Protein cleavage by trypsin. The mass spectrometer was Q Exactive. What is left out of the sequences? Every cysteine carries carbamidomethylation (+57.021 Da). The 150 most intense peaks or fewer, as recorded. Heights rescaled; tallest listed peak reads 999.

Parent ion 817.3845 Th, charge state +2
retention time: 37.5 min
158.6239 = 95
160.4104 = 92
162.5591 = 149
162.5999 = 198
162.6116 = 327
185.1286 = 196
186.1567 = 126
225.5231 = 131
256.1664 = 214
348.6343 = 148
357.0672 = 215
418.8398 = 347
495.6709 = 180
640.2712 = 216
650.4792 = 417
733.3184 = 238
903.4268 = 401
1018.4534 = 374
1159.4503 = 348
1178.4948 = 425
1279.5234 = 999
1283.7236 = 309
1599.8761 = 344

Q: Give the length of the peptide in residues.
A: Peptide length = 15 residues.

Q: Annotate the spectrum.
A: 185.1286 = b2, 256.1664 = b3, 640.2712 = y11^2, 733.3184 = y6, 903.4268 = y8, 1018.4534 = y9, 1178.4948 = y10, 1279.5234 = y11

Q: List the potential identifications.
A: LAAVTCN(+0.98)GIDNNNTR
Probability: 0.99

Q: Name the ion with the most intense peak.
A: That's y11 at m/z 1279.5234, in other words the last 11 residues (TCNGIDNNNTR), charge 1+.